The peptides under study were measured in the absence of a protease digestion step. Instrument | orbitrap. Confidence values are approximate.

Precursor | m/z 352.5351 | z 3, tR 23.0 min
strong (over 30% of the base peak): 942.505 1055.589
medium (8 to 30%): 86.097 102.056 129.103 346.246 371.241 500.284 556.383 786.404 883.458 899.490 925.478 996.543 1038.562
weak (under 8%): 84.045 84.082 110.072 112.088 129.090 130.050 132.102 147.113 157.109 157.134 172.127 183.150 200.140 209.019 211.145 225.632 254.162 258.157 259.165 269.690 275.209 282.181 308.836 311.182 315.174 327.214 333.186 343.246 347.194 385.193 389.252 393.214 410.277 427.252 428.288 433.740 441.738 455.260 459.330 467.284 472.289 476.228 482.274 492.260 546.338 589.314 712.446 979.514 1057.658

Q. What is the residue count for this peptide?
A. 9 residues in total.

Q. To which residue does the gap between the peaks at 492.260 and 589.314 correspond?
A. Spacing 97.054 -> proline (P), residue mass 97.053.

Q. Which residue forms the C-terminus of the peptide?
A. L/I, leucine or isoleucine.

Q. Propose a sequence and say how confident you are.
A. RPGRPCTRL
Certainty: 99%
Other possibilities: none close

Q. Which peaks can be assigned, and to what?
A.
132.102 → y1
389.252 → y3
492.260 → y4
589.314 → y5
899.490 → y8
254.162 → b2
311.182 → b3
467.284 → b4
371.241 → y3-H2O
441.738 → y8-NH3^2
225.632 → b4-NH3^2
1055.589 → p
86.097 → imm(L/I)
112.088 → imm(R-NH3)
Likely also present: RTLEPLAKK/3 at m/z 352.56, with y1 147.113, b2 258.157, y2 275.209, y3 346.246, y4 459.330, b4 500.284, y5 556.383